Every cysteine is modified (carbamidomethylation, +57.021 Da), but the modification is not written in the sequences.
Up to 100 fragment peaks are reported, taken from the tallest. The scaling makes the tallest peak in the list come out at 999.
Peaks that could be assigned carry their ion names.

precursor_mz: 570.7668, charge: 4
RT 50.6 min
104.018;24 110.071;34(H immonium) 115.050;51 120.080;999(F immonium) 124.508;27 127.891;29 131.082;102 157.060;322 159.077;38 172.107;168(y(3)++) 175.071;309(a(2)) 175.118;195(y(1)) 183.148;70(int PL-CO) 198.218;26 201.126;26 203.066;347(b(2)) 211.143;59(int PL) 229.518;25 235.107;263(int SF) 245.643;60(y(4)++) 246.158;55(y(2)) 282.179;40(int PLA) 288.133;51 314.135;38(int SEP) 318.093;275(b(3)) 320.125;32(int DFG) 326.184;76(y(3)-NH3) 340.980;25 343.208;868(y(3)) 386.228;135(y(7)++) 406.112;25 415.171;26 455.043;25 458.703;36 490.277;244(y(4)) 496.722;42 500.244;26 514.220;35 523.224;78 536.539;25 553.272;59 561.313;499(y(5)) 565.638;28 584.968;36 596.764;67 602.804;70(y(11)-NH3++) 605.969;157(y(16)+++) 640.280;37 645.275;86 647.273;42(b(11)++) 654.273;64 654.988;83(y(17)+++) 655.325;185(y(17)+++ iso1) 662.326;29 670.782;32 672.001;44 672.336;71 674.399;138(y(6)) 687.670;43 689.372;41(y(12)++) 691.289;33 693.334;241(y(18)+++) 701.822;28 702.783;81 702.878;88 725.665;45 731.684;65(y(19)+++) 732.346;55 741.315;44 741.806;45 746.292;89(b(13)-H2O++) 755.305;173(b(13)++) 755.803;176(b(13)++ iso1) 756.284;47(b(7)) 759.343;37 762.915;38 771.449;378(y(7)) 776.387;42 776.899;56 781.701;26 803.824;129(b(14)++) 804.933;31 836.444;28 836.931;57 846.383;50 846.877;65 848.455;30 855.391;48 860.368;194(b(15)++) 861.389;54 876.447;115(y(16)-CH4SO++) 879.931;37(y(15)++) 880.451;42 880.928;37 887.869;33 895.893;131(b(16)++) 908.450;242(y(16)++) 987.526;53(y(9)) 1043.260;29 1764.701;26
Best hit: SDDFGSFM(+15.99)RPHSEPLAFPAR 99%
Elemental formula: C101H146N28O31S | Precursor error: -2.1 ppm | Share of listed intensity explained: 73% | Protein: Heat shock protein beta-7 (HSPB7, Q9UBY9) | Protein's organism: Homo sapiens | Neutral mass: 2279.038 Da | Order not shown by the fragments: S6-F7, R9-H11, S12-E13

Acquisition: Sample: Homo sapiens. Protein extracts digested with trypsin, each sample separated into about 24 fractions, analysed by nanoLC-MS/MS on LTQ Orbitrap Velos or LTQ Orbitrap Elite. Frag. method: HCD.